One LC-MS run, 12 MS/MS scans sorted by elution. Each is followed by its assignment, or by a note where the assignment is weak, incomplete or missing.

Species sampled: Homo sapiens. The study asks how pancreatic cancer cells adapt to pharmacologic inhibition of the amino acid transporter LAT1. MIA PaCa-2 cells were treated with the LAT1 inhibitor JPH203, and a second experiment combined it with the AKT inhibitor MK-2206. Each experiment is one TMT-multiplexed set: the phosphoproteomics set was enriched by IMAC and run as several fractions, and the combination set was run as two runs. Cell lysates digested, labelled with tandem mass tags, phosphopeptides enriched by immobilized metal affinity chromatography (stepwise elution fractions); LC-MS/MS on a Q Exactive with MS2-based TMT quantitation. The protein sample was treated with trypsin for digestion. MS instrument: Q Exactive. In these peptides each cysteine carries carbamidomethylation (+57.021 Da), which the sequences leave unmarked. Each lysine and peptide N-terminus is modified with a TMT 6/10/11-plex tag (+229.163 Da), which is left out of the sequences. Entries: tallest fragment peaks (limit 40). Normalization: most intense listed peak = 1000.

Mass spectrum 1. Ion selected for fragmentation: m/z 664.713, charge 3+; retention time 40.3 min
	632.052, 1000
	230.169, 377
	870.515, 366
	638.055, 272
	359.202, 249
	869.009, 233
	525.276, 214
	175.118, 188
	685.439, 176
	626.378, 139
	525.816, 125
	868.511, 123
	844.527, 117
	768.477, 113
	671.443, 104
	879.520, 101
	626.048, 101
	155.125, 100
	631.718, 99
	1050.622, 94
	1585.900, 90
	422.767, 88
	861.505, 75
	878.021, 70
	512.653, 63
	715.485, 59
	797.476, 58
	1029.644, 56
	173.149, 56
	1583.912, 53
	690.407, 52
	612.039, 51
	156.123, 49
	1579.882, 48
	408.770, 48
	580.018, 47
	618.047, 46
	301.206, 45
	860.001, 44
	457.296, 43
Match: AGKEPAKPS(+79.97)PSR (prob. 99%)
Chemical formula: C76[13C]12H150N20[15N]3O26P | Matched intensity: 53% | Protein: RalA-binding protein 1 (RALBP1, Q15311) | Residues: 637-648 | Measured neutral mass: 1991.117 Da
Annotation:
ion	m/z
p-H3PO4+++	632.052
whole tag	230.169
y3+	359.202
y5-H3PO4+	525.276
y1+	175.118
b7++	685.439
y8-H3PO4++	525.816
b4+	844.527
b9-H3PO4++	768.477
y8-H3PO4+	1050.622
b4++	422.767
b3+	715.485
y11-H3PO4++	797.476
b1+	301.206

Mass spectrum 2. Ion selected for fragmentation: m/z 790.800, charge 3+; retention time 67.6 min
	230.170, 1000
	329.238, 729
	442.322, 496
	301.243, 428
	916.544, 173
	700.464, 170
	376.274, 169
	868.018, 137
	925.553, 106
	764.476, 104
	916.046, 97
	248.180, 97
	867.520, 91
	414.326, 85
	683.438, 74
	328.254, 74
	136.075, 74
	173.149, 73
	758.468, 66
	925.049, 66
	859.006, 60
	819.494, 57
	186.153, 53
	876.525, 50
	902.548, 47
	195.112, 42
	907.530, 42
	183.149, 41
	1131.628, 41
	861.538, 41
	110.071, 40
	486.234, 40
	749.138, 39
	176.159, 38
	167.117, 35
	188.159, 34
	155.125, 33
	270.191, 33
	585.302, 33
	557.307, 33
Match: VLPPPAGYVPIRT(+79.97)PARK (prob. 90%)
Chemical formula: C102[13C]8H183N26[15N]2O27P | Matched intensity: 77% | Protein: Splicing factor 3B subunit 1 (SF3B1, O75533) | Residues: 414-430 | Measured neutral mass: 2369.378 Da
Annotation:
ion	m/z
whole tag	230.170
b1+	329.238
b2+	442.322
a1+	301.243
y15-H3PO4++ 13C	916.544
y4+	700.464
y1+	376.274
y14-H3PO4++ 13C	868.018
y15-H3PO4++	916.046
y14-H3PO4++	867.520
a2+	414.326
y4-NH3+	683.438
Imm-Y	136.075
int. PP	195.112
b7+	861.538
int. PPAGY	486.234
int. PP-CO	167.117
int. IR	270.191
int. PPAGYV	585.302

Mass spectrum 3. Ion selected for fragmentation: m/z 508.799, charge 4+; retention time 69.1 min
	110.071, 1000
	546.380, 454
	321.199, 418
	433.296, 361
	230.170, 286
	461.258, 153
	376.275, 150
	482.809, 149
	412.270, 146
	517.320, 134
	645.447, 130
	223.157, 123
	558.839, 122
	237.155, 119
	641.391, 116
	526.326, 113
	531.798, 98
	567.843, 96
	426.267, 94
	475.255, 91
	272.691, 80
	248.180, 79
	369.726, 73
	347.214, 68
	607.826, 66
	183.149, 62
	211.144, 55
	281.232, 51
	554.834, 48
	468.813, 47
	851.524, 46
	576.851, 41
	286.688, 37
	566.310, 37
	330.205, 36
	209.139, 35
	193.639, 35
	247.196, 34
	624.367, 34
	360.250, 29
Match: RSVS(+79.97)PLLSTHVLGK (prob. 99%)
Chemical formula: C82[13C]8H157N22[15N]2O26P | Matched intensity: 74% | Protein: Myb/SANT-like DNA-binding domain-containing protein 3 (MSANTD3, Q96H12) | Residues: 95-108 | Measured neutral mass: 2031.167 Da
Annotation:
ion	m/z
Imm-H	110.071
y3+	546.380
b4-H3PO4++	321.199
y2+	433.296
whole tag	230.170
y1+	376.275
b7-H3PO4++	482.809
y4+	645.447
b2++	237.155
b4-H3PO4+	641.391
b8-H3PO4++	526.326
b7++	531.798
b6-H3PO4++	426.267
b6++	475.255
b5-H3PO4++	369.726
int. PL-CO	183.149
int. PL	211.144
b6-H3PO4+	851.524
b9-H3PO4++	576.851
b3++	286.688
b8-H2O++	566.310
b1++	193.639

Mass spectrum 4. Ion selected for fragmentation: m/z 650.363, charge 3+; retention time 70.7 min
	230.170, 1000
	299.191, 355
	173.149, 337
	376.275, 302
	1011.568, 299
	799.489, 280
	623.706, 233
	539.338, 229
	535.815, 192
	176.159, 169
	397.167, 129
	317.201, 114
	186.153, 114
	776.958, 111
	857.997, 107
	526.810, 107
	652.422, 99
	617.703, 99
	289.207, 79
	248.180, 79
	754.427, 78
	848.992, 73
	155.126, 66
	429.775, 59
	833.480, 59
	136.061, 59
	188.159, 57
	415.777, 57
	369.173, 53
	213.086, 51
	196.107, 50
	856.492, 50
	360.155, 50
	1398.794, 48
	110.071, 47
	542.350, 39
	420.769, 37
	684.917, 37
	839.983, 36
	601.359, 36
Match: S(+79.97)PSKPDFLYK (prob. 99%)
Chemical formula: C80[13C]12H145N15[15N]3O25P | Matched intensity: 54% | Protein: BTB/POZ domain-containing protein 7 (BTBD7, Q9P203) | Residues: 1119-1128 | Measured neutral mass: 1948.067 Da
Annotation:
ion	m/z
whole tag	230.170
y1+	376.275
y6+	1011.568
y4+	799.489
y2+	539.338
b1+	397.167
y9++	776.958
b6-H3PO4++	526.810
y3+	652.422
p-H3PO4+++	617.703
int. PSKPD	754.427
a1+	369.173
int. PDF	360.155
int. PSK	542.350
b4-H3PO4++	420.769
y7++	684.917

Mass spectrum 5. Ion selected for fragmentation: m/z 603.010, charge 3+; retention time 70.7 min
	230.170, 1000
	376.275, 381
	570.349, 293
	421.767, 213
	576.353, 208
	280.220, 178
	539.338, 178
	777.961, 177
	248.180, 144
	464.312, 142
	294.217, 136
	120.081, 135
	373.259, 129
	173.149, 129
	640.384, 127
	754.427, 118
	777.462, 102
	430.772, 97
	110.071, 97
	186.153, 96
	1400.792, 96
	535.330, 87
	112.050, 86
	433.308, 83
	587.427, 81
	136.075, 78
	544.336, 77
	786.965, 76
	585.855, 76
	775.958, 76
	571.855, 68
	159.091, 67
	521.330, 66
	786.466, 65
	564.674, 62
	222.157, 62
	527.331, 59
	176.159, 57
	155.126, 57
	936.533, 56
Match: KWS(+79.97)LNTYK (prob. 99%)
Chemical formula: C73[13C]12H135N15[15N]3O22P | Matched intensity: 54% | Protein: Arfaptin-1 (ARFIP1, P53367) | Residues: 130-137 | Measured neutral mass: 1806.008 Da
Annotation:
ion	m/z
whole tag	230.170
y1+	376.275
p-H3PO4+++	570.349
b3-H3PO4++	421.767
y2+	539.338
b1++	294.217
y3+	640.384
y4+	754.427
b5-H3PO4++	535.330
b1+	587.427
Imm-Y	136.075
b6-H3PO4++	585.855
Imm-W	159.091
y2-H2O+	521.330
y6-H3PO4+	936.533

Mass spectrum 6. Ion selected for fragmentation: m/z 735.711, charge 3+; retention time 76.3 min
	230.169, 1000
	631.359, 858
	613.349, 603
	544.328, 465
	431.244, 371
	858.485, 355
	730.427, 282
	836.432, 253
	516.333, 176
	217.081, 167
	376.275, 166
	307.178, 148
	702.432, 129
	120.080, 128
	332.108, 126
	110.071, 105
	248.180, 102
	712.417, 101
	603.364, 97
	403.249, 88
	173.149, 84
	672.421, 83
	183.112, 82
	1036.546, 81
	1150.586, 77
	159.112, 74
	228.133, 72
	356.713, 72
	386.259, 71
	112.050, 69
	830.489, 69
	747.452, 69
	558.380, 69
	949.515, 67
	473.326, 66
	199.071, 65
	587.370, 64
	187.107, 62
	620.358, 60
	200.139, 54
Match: GGSISVQVNSIKFDS(+79.97)E (prob. 99%)
Chemical formula: C87[13C]8H156N21[15N]2O34P | Matched intensity: 84% | Protein: Nucleolar and coiled-body phosphoprotein 1 (NOLC1, Q14978) | Residues: 684-699 | Measured neutral mass: 2204.111 Da
Annotation:
ion	m/z
whole tag	230.169
b5+	631.359
b5-H2O+	613.349
b4+	544.328
b3+	431.244
b7+	858.485
b6+	730.427
y5-H3PO4+	836.432
a4+	516.333
y2-H3PO4+	217.081
a6+	702.432
Imm-F	120.080
y3-H3PO4+	332.108
b6-H2O+	712.417
a5+	603.364
a3+	403.249
int. NSIK	672.421
y7-H3PO4+	1036.546
y8-H3PO4+	1150.586
int. SV-CO	159.112
int. VQ	228.133
a7+	830.489
int. SIK	558.380
y6-H3PO4+	949.515
int. SV	187.107
int. KFD	620.358
int. VQ-CO	200.139

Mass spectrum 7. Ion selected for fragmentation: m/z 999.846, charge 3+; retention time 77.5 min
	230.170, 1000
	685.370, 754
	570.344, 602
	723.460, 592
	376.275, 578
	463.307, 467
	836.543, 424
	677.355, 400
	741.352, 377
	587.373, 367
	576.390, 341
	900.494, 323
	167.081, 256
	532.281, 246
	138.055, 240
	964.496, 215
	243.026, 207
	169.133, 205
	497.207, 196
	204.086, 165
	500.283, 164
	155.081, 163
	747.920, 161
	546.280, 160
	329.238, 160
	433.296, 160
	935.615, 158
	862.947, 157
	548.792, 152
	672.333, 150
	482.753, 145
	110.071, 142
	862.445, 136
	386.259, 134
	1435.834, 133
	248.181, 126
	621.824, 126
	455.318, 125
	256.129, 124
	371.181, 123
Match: SM(+15.99)AHS(+79.97)PGPVSQASPGTSSAVLFLSK (prob. 90%)
Chemical formula: C122[13C]8H212N31[15N]2O43PS | Matched intensity: 46% | Protein: [F-actin]-monooxygenase MICAL1 (MICAL1, Q8TDZ2) | Residues: 613-637 | Measured neutral mass: 2996.516 Da
Annotation:
ion	m/z
whole tag	230.170
y4+	723.460
y1+	376.275
y2+	463.307
y5+	836.543
b5-H3PO4+	741.352
y3+	576.390
b7++	497.207
b9-H3PO4++	546.280
y6+	935.615
b4+	672.333
Imm-H	110.071
y12+	1435.834
int. ASP	256.129
b5-H3PO4++	371.181

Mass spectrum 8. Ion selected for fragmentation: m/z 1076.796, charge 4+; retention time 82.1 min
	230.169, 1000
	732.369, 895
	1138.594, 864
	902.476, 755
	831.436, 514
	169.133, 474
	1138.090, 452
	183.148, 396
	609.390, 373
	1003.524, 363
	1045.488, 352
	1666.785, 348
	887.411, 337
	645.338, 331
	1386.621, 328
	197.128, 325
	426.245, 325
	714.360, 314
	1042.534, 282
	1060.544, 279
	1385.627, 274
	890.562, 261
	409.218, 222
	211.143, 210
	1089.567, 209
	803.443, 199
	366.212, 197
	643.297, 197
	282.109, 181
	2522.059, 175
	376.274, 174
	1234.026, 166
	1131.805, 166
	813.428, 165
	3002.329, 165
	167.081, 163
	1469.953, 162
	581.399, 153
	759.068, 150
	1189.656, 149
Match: EGGTASVATGPDS(+79.97)PSPVPLPPGKPALPGADGTPFGCPPGR (prob. 45%) / EGGTASVATGPDSPS(+79.97)PVPLPPGKPALPGADGTPFGCPPGR (prob. 40%)
Protein: Sterile alpha motif domain-containing protein 1 (SAMD1, Q6SPF0) | Residues: 413-452 | Measured neutral mass: 4303.155 Da
Annotation, taking the likeliest candidate:
ion	m/z
whole tag	230.169
b6+	732.369
y21++ 13C	1138.594
b8+	902.476
b7+	831.436
int. PV-CO	169.133
y21++	1138.090
int. PL-CO	183.148
int. PPGK	609.390
b9+	1003.524
y10+	1045.488
y17+	1666.785
y8+	887.411
b5+	645.338
y14+ 13C	1386.621
int. PV	197.128
y4+	426.245
b6-H2O+	714.360
b10-H2O+	1042.534
b10+	1060.544
y14+	1385.627
y4-NH3+	409.218
int. PL	211.143
y20++	1089.567
a7+	803.443
y6+	643.297
b7-H2O+	813.428
y21+++	759.068

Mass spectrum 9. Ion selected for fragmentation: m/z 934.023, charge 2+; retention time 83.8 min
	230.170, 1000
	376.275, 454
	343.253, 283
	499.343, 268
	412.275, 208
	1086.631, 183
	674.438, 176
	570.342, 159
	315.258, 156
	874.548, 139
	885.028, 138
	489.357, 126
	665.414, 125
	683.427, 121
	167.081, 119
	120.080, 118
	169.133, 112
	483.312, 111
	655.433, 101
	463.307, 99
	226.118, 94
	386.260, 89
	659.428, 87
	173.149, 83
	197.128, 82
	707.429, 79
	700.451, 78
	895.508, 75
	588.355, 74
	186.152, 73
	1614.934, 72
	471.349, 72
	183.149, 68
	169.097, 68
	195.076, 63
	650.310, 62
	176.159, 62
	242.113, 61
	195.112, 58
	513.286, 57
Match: LS(+79.97)ASLPDTVGQLK (prob. 98%)
Chemical formula: C74[13C]8H142N17[15N]2O27P | Matched intensity: 61% | Protein: Ubiquitin domain-containing protein 1 (UBTD1, Q9HAC8) | Residues: 163-175 | Measured neutral mass: 1866.031 Da
Annotation:
ion	m/z
whole tag	230.170
y1+	376.275
b1+	343.253
b2-H3PO4+	412.275
y8+	1086.631
y4+	674.438
b4-H3PO4+	570.342
a1+	315.258
y6+	874.548
p-H3PO4++	885.028
y2+	489.357
b5-H3PO4+	683.427
b3-H3PO4+	483.312
b7-H3PO4+	895.508
y2-H2O+	471.349
b4-H2O+	650.310

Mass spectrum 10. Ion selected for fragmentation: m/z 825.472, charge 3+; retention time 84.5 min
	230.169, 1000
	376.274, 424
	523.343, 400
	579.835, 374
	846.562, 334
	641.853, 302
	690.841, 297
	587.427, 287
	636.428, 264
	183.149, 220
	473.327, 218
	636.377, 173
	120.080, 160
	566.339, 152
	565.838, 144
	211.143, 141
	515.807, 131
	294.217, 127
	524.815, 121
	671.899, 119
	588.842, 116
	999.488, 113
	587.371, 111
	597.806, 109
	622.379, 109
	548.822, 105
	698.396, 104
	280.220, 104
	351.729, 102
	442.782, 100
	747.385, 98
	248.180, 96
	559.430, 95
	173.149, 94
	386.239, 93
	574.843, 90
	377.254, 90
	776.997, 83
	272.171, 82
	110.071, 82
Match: KPS(+79.97)YNQLASTPIIFK (prob. 98%)
Chemical formula: C104[13C]12H188N22[15N]3O31P | Matched intensity: 59% | Protein: Breast cancer type 2 susceptibility protein (BRCA2, P51587) | Residues: 68-82 | Measured neutral mass: 2473.394 Da
Annotation:
ion	m/z
whole tag	230.169
y1+	376.274
y2+	523.343
b6-H3PO4++	579.835
y5+	846.562
b1+	587.427
y3+	636.428
int. PI-CO	183.149
b7-H3PO4++	636.377
Imm-F	120.080
int. PI	211.143
b5-H3PO4++	515.807
b1++	294.217
b8-H3PO4++	671.899
a1+	559.430
b3-H3PO4++	377.254

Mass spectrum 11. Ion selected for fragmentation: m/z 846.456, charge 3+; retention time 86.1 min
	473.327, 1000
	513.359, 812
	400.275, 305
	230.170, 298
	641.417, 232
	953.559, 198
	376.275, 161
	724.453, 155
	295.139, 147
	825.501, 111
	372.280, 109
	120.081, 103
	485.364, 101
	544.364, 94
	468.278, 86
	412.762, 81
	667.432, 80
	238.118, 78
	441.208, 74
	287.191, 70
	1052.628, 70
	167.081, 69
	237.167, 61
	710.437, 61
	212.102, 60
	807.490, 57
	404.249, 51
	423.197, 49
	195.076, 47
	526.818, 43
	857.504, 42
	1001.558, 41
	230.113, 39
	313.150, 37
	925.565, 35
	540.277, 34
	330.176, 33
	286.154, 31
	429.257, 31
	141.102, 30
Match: GLLPGGTQVLDGTSGFS(+79.97)PAPK (prob. 99%)
Chemical formula: C105[13C]8H184N25[15N]2O36P | Matched intensity: 86% | Protein: Cyclin-L2 (CCNL2, Q96S94) | Residues: 314-334 | Measured neutral mass: 2536.346 Da
Annotation:
ion	m/z
y2+	473.327
b3+	513.359
b2+	400.275
whole tag	230.170
y4+	641.417
b8+	953.559
y1+	376.275
b6+	724.453
b7+	825.501
a2+	372.280
Imm-F	120.081
a3+	485.364
y3+	544.364
b5+	667.432
int. PGGTQ	441.208
b1+	287.191
b9+	1052.628
y2++	237.167
y5-H3PO4+	710.437
int. PGG	212.102
b7-H2O+	807.490
y6-H3PO4+	857.504
y8-H3PO4+	1001.558
int. TQ	230.113
int. PGGT	313.150
a8+	925.565
int. PGGTQV	540.277
y6-H3PO4++	429.257

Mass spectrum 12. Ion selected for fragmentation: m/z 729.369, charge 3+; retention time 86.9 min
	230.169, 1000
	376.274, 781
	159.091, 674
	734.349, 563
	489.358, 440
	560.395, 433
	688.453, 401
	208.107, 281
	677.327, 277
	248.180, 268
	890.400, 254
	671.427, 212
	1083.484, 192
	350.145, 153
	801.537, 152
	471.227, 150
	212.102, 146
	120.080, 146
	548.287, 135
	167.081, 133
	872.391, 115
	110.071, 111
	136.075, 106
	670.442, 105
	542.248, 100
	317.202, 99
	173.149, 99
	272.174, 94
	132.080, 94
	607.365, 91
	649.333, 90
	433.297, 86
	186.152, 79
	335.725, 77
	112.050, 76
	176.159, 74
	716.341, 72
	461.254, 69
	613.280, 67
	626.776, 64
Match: SSGSEGSS(+79.97)PNWLQALK (prob. 90%) / SSGSEGS(+79.97)SPNWLQALK (prob. 10%)
Chemical formula: C86[13C]8H151N22[15N]2O33P | Matched intensity: 69% | Protein: 182 kDa tankyrase-1-binding protein (TNKS1BP1, Q9C0C2) | Residues: 1708-1723 | Measured neutral mass: 2185.085 Da
Annotation, taking the likeliest candidate:
ion	m/z
whole tag	230.169
y1+	376.274
Imm-W	159.091
b6+	734.349
y2+	489.358
y3+	560.395
y4+	688.453
b5+	677.327
b8-H3PO4+	890.400
y4-NH3+	671.427
y5+	801.537
int. PN	212.102
b4+	548.287
y4-H2O+	670.442
b1+	317.202
a5+	649.333
b6-H2O+	716.341
b3+	461.254